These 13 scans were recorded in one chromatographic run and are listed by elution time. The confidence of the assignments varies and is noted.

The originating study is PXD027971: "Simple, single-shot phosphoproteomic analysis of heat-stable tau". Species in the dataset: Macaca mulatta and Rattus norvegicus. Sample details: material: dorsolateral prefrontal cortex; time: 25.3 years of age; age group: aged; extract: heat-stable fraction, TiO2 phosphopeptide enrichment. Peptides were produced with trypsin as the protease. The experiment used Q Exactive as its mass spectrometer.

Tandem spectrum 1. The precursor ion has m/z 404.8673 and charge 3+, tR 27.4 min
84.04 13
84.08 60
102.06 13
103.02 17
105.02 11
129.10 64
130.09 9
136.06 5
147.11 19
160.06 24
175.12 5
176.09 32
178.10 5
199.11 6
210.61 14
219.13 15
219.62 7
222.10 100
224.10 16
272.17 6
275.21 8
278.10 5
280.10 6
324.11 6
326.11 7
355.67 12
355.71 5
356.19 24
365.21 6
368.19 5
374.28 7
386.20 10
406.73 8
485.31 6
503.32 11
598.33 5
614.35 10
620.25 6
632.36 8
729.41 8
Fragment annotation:
y1 147.11
y2 275.21
y3 374.28
y4 503.32
y5 632.36
y6 729.41
y6 2+ 365.21
y1-H2O 129.10
y1-NH3 130.09
y4-H2O 485.31
y5-H2O 614.35
y7-H3PO4 2+ 406.73
b2-NH3 199.11
b4-H3PO4 386.20
immonium E-H2O 84.04
immonium K-NH3 84.08
immonium E 102.06
ID: KSST(+79.97)PEEVKK (80%) / KSS(+79.97)TPEEVKK (10%) / KS(+79.97)STPEEVKK (5%)

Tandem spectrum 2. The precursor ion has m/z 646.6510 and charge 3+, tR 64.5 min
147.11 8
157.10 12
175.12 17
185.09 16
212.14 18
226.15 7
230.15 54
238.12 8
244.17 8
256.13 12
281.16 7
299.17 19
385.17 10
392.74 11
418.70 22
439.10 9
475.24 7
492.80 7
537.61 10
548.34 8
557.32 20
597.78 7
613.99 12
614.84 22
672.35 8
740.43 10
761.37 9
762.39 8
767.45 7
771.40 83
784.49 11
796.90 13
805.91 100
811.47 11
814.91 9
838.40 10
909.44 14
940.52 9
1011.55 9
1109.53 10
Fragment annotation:
y1 175.12
y7 2+ 392.74
y9 2+ 492.80
y10 2+ 557.32
y11 2+ 614.84
y12 2+ 672.35
y14 2+ 771.40
b2 230.15
y7-NH3 767.45
y14-H2O 2+ 762.39
y15-H3PO4 2+ 805.91
b2-H2O 212.14
b3-H3PO4 299.17
parent-H3PO4 3+ 613.99
int. PS-CO 157.10
int. PS 185.09
int. PSA-H2O 238.12
int. PSA 256.13
ID: TKS(+79.97)PTDDEVTPSAVVRR (95%)

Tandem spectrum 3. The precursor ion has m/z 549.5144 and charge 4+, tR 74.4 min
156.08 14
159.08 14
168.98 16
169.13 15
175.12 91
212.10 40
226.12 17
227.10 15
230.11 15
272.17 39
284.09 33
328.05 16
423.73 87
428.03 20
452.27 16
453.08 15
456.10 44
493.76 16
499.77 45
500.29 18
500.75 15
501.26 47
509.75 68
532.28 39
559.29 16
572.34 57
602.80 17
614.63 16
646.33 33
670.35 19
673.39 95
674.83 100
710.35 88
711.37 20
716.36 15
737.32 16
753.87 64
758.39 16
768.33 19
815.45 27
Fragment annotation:
y1 175.12
y4 532.28
y7 2+ 423.73
y9 2+ 509.75
y10 2+ 559.29
y11 2+ 602.80
y12 2+ 646.33
y13 2+ 674.83
y14 2+ 710.35
y15 2+ 753.87
y6-NH3 758.39
y9-H2O 2+ 500.75
int. SA 159.08
ID: KKS(+79.97)QHSAGSSVGDASRPPYR (95%)

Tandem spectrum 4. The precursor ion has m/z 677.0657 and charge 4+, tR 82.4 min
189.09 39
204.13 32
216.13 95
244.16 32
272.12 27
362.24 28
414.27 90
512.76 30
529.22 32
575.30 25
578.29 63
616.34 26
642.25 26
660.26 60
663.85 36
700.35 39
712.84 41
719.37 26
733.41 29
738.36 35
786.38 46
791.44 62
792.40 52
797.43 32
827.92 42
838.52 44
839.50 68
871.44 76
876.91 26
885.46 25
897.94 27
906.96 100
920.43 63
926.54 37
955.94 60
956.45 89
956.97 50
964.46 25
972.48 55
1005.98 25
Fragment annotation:
y3 362.24
y6 733.41
y12 2+ 712.84
y15 2+ 876.91
y16 2+ 920.43
y17 2+ 955.94
b2 189.09
y12-H3PO4 2+ 663.85
y14-H3PO4 2+ 792.40
y15-H3PO4 2+ 827.92
y16-H3PO4 2+ 871.44
y17-H3PO4 2+ 906.96
b3-H2O 272.12
ID: TSTTSSMVASAEQPRGS(+79.97)VDEELSKK (90%)

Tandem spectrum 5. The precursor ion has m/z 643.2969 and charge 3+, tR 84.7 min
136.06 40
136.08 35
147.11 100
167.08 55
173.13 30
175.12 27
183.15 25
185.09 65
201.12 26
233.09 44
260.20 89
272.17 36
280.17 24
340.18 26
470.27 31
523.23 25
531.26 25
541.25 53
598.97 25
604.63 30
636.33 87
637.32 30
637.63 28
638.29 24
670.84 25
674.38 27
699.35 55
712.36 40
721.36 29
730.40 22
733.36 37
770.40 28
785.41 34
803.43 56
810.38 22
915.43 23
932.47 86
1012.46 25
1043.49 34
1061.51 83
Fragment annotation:
y1 147.11
y2 260.20
y5 674.38
y6 803.43
y7 932.47
y8 1061.51
y8 2+ 531.26
y10 2+ 636.33
y6-H2O 785.41
y7-NH3 915.43
y8-H2O 1043.49
y11-H3PO4 2+ 670.84
y12-H3PO4 2+ 721.36
a2 233.09
int. PLE 340.18
ID: EMKTS(+79.97)PLEEEEREIK (98%)

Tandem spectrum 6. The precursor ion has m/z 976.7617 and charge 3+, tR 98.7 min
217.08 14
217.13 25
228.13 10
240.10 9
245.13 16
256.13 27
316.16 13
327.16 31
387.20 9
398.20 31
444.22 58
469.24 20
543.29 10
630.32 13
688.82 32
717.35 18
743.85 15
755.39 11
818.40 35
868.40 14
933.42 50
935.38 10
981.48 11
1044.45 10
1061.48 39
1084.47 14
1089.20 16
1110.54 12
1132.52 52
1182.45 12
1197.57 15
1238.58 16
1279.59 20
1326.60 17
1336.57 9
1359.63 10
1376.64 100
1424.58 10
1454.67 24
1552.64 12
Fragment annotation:
y3 387.20
y4 444.22
y5 543.29
y6 630.32
y7 717.35
y8 818.40
y9 933.42
y10 1061.48
y11 1132.52
y12 1279.59
y13 1376.64
y13 2+ 688.82
b2 217.08
b10 1182.45
b12 1424.58
b13 1552.64
y10-NH3 1044.45
y14-H2O 2+ 743.85
b8-H3PO4 868.40
b10-H3PO4 1084.47
b11-H3PO4 1197.57
b12-H3PO4 1326.60
b13-H3PO4 1454.67
int. PF-CO 217.13
int. PF 245.13
int. PFA 316.16
ID: SEPVKEES(+79.97)SELEQPFAQDTSSVGPDR (65%) / SEPVKEESS(+79.97)ELEQPFAQDTSSVGPDR (25%) / S(+79.97)EPVKEESSELEQPFAQDTSSVGPDR (5%)

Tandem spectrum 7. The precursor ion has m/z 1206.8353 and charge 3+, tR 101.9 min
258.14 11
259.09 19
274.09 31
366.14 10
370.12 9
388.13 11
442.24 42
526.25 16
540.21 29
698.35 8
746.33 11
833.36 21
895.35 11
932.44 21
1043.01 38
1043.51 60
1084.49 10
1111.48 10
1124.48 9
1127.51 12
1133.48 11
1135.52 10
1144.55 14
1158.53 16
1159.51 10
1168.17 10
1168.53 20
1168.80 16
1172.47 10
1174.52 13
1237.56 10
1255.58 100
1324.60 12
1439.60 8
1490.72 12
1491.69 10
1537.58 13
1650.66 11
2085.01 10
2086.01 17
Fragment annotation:
y4 526.25
y6 746.33
y7 833.36
y8 932.44
y10 1158.53
y11 1255.58
b4 540.21
b7 895.35
b10 1172.47
b13 1537.58
b14 1650.66
y2-H2O 258.14
y11-H2O 1237.56
b4-H3PO4 442.24
b13-H3PO4 1439.60
b20-H3PO4 2+ 1133.48
int. EE 259.09
ID: TTRT(+79.97)PEEGGYSYDISEKTTS(+79.97)PPEVSGYSYEK (65%) / TT(+79.97)RTPEEGGYSYDISEKTTS(+79.97)PPEVSGYSYEK (15%) / T(+79.97)TRTPEEGGYSYDISEKTTS(+79.97)PPEVSGYSYEK (5%)

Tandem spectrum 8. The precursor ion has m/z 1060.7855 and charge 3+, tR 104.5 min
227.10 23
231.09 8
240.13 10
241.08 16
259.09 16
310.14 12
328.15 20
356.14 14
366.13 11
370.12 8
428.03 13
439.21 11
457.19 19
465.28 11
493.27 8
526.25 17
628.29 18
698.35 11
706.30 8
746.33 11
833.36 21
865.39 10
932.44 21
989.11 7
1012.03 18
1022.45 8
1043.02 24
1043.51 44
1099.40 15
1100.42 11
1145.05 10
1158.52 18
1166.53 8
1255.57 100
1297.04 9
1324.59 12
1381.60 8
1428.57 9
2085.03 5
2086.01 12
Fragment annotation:
y3 439.21
y4 526.25
y6 746.33
y7 833.36
y10 1158.52
y11 1255.57
y11 2+ 628.29
b3 328.15
b4 457.19
b10 1099.40
b13 1428.57
y12-H3PO4 1324.59
y22-NH3 2+ 1297.04
b3-H2O 310.14
int. PE 227.10
int. EE-CO 231.09
int. EE-H2O 241.08
int. EE 259.09
int. PEE 356.14
ID: TPEEGGYSYDISEKTTS(+79.97)PPEVSGYSYEK (75%) / TPEEGGYSYDISEKT(+79.97)TSPPEVSGYSYEK (5%)

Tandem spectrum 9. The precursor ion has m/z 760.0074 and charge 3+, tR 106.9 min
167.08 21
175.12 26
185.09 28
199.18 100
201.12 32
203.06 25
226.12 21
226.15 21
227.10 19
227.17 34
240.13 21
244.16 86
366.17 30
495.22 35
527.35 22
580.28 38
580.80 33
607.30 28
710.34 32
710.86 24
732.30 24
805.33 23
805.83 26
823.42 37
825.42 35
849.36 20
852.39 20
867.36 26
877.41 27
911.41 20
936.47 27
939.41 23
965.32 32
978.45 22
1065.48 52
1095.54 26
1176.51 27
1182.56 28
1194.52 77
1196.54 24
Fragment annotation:
y2 244.16
y6 710.34
y7 823.42
y10 1095.54
y11 1182.56
b3 366.17
b4 495.22
y2-H2O 226.15
b8-H2O 965.32
a2 201.12
ID: DLHESS(+79.97)FSLSGSQIDDHVPK (35%) / DLHES(+79.97)SFSLSGSQIDDHVPK (30%) / DLHESSFS(+79.97)LSGSQIDDHVPK (25%)

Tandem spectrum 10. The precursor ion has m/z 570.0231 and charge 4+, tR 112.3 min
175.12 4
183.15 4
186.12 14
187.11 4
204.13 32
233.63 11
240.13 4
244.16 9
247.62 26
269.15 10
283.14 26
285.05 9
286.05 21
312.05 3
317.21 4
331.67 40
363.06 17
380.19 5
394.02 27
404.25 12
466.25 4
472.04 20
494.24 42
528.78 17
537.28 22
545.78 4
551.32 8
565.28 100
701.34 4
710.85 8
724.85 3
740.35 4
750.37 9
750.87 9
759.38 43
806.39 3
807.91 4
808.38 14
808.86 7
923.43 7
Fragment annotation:
y2 204.13
y3 317.21
y4 404.25
y5 551.32
b4 494.24
b4 2+ 247.62
b5 565.28
b5 2+ 283.14
b6 2+ 331.67
b7 759.38
b7 2+ 380.19
b12 2+ 701.34
y2-H2O 186.12
y2-NH3 187.11
y13-H3PO4 2+ 710.85
y15-H3PO4 2+ 807.91
a4 466.25
a5 537.28
int. PLERED 740.35
ID: HRAEAPPLEREDS(+79.97)GTFSLGK (55%) / HRAEAPPLEREDSGT(+79.97)FSLGK (35%)

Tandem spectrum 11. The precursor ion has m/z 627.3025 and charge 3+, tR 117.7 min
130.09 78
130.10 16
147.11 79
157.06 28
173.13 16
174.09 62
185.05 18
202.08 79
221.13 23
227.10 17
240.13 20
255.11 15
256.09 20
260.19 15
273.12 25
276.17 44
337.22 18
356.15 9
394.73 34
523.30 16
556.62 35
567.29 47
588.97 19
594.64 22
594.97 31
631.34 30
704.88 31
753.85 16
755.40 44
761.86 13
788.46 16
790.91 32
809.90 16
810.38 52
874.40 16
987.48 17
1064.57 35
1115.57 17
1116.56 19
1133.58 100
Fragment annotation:
y1 147.11
y2 260.19
y6 2+ 337.22
y7 2+ 394.73
y9 1064.57
b2 202.08
b3 273.12
y1-NH3 130.09
y10-H3PO4 1133.58
y10-H3PO4 2+ 567.29
y11-H3PO4 2+ 631.34
y12-H3PO4 2+ 704.88
y13-H3PO4 2+ 755.40
y14-H3PO4 2+ 790.91
b2-NH3 185.05
b3-H2O 255.11
b3-NH3 256.09
b4-H2O 356.15
b14-H3PO4 2+ 761.86
a2 174.09
parent-H3PO4 3+ 594.64
int. FK 276.17
parent-H3PO4 3+ 13C 594.97
ID: NSATFKS(+79.97)FEDRVGTIK (99%)

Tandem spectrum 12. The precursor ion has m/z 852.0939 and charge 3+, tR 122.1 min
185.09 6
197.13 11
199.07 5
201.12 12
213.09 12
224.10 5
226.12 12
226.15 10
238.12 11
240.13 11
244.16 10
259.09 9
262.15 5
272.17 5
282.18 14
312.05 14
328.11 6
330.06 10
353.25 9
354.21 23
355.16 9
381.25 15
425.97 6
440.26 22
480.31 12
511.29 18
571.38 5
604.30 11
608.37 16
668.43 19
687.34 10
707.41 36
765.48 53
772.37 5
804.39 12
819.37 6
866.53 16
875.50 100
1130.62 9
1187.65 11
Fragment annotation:
y5 571.38
y6 668.43
y7 765.48
y8 866.53
b3 282.18
b4 381.25
b5 480.31
b6 608.37
a4 353.25
int. QPE 355.16
ID: APLVVQPEQTAS(+79.97)EEETPPPLLTK (60%) / APLVVQPEQT(+79.97)ASEEETPPPLLTK (25%)

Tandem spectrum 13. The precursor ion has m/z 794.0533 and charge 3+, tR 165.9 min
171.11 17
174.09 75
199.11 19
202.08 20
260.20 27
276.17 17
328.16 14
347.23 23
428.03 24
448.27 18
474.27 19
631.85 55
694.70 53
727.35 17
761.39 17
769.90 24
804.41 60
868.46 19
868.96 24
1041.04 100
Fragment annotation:
y2 260.20
y3 347.23
y4 448.27
y11 2+ 631.85
y13 2+ 769.90
b2 202.08
y14-H3PO4 2+ 804.41
y15-H3PO4 2+ 868.46
y18-H3PO4 2+ 1041.04
a2 174.09
parent-H3PO4 3+ 761.39
int. PT-CO 171.11
int. PT 199.11
int. FK 276.17
int. PTFK 474.27
y15-H3PO4 2+ 13C 868.96
ID: NSPTFKS(+79.97)FEERVETTVTSLK (80%)